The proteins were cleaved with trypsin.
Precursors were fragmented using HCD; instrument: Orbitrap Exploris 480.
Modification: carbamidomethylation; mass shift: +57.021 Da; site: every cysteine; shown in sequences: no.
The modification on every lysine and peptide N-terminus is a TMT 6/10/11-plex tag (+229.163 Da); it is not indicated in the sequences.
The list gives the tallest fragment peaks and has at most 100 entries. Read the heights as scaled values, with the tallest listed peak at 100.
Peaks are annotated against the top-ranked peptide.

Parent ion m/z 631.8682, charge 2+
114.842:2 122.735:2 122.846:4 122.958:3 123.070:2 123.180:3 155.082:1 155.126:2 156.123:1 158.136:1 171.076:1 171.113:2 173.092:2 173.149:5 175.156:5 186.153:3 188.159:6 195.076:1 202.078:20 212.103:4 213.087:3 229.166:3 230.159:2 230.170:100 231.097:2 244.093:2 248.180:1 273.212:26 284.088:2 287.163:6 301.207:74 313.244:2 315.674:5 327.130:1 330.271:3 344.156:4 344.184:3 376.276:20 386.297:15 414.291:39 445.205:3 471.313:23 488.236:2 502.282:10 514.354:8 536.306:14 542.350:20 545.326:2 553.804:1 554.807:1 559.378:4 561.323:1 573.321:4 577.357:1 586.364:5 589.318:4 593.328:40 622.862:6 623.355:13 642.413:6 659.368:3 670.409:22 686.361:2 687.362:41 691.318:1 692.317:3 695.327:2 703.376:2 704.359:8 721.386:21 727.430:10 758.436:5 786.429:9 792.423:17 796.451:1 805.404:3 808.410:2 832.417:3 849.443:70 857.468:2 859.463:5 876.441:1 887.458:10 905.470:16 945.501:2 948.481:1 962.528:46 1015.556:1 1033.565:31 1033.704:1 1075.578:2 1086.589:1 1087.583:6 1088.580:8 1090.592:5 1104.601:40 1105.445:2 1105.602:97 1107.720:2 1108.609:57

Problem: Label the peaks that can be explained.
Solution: y1+ at 376.28, y2+ at 536.31, y3+ at 593.33, y4+ at 721.39, y5+ at 792.42, y6+ at 849.44, y7+ at 962.53, b1+ at 301.21, b2+ at 414.29, b3+ at 471.31, b4+ at 542.35, b5+ at 670.41, b6+ at 727.43, b7+ at 887.46, y4-H2O+ at 703.38, y4-NH3+ at 704.36, y6-NH3+ at 832.42, y7-NH3+ at 945.50, a1+ at 273.21, a2+ at 386.30, a4+ at 514.35, a5+ at 642.41, a7+ at 859.46, p-H2O++ at 622.86, p-NH3++ at 623.36, int IG at 171.11, tag ion at 230.17

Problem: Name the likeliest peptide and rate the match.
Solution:
* AIGAQGCK 0.99

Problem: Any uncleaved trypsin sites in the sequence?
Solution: None were missed.

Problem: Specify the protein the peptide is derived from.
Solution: Gliding motility-associated C-terminal domain-containing protein (EG352_22015, A0AAD1DX46, Chryseobacterium indologenes), residues 535 to 542; it is shared, with other genes numbering 2.

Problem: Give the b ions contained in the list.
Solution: b1, b2, b3, b4, b5, b6 and b7.